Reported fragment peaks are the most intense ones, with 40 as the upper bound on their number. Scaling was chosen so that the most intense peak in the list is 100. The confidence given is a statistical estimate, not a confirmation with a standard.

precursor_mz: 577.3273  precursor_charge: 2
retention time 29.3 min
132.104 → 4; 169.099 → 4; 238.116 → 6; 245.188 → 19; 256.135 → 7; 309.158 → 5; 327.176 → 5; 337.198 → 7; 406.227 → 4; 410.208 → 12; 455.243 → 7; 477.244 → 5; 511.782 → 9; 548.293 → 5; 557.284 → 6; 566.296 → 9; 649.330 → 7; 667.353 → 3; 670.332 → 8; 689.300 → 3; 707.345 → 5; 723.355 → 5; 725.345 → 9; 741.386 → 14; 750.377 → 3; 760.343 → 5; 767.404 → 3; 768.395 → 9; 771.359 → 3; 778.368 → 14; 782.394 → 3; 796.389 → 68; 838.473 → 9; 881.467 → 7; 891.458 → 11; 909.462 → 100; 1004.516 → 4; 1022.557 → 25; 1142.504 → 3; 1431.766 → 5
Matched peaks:
132.10	y1
169.10	b2
245.19	y2
477.24	b6-H2O
548.29	b7-H2O
566.30	b7
649.33	b8-H2O
667.35	b8
768.40	a9
778.37	b9-H2O
796.39	b9
891.46	b10-H2O
909.46	b10
1022.56	b11
Best candidate: APAPASATEILL
Chance of being right: 98%
Chemical formula: C52H88N12O17
Calculated monoisotopic mass: 1152.6390 Da
Intensity explained: 64%
Cleavages seen: 6 of 11
Source protein: Integral membrane protein 2C (ITM2C, Q9NQX7)
Location: 25-36
Taxon: Homo sapiens
Order not shown by the fragments: A1-P2, A3-A7

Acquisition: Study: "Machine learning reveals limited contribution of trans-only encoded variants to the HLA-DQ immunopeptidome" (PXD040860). This sample is of Homo sapiens origin. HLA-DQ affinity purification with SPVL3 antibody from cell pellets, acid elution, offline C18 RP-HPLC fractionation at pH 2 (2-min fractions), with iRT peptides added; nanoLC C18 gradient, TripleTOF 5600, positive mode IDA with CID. The sample: run type: fraction series; strain: IHW09093; material: HLA-homozygous B lymphoblastoid cells; medium: RPMI with 15% fetal bovine serum and sodium pyruvate; extract: HLA-DQ-bound peptides (SPVL3 antibody affinity eluate); fraction: RP-HPLC fraction 23. Protease treatment was omitted before the peptides were measured. Run on TripleTOF 5600.